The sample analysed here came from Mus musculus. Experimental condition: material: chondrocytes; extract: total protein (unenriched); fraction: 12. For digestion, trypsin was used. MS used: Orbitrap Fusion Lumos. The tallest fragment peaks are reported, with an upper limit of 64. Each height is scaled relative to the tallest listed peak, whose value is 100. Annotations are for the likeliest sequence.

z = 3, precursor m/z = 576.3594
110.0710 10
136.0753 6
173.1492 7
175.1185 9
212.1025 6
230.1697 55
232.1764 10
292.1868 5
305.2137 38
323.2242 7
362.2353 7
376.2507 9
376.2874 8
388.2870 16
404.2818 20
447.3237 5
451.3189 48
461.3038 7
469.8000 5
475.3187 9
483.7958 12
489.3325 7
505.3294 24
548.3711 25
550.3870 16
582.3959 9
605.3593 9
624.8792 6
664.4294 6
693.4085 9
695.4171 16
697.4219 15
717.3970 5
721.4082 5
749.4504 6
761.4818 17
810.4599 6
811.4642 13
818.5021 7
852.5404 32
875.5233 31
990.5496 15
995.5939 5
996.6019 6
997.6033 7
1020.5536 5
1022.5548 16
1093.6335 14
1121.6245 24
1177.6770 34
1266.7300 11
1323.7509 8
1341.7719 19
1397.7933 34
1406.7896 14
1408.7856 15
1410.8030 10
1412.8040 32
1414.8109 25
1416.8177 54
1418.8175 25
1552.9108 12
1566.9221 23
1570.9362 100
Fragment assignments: y1 at 451.3189 | y2 at 550.3870 | y3 at 664.4294 | y4 at 761.4818 | y5 at 818.5021 | y6 at 875.5233 | y7 at 990.5496 | b2 at 852.5404 | b4^2+ at 483.7958 | b6 at 1177.6770 | int GGP at 212.1025 | intact tag at 305.2137
Proposed peptide: (tmtpro)-K(tmtpro)DGGPNVK(tmtpro)
Probability correct: 99%
Also possible: none in contention
Modified residues: a TMTpro tag on the N-terminus, a TMTpro tag on K1 and a TMTpro tag on K8
Formula: C58[13C]21H134N14[15N]6O21
Monoisotopic mass: 1726.0559 Da
Precursor error: +0.3 ppm
Bond coverage: 7 of 7
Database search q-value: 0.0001
Measured neutral mass: 1726.056 Da
Residues the ladder does not order: none